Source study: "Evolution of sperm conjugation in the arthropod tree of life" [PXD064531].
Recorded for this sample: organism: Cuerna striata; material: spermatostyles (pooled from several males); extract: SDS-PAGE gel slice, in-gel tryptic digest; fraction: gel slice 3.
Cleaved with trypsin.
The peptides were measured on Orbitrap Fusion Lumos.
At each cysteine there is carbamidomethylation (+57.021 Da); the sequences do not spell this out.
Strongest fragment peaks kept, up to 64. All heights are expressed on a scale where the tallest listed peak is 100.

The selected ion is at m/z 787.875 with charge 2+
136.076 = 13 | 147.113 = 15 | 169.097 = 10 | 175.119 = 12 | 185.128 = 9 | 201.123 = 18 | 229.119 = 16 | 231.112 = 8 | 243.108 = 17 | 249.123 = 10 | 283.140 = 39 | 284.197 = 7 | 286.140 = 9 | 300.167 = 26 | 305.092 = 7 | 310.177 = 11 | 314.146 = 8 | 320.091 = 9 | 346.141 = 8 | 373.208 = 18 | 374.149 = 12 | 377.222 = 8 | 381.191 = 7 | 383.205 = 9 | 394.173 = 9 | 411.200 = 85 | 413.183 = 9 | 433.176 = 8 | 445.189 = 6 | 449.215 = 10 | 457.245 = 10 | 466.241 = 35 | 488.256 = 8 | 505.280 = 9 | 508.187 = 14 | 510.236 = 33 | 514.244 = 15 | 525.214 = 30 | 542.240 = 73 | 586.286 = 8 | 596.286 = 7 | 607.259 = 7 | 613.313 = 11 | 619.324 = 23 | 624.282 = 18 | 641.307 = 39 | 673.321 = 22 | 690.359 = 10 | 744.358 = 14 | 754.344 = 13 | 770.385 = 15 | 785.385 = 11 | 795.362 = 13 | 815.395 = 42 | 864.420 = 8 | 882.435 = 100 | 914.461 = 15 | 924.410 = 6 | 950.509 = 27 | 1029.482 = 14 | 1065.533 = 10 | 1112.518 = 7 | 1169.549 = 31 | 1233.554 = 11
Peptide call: IDIGM(ox)DVAASEFYK - very strong, 99%
Bond coverage: 11 of 13; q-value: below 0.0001; Observed mass: 1573.735 Da
Explained peaks:
136.076 → Imm-Y
147.113 → y1
201.123 → a2
229.119 → b2
310.177 → y2
457.245 → y3
586.286 → y4
673.321 → y5
744.358 → y6
815.395 → y7
914.461 → y8
1029.482 → y9
1169.549 → y11-CH4SO
1233.554 → y11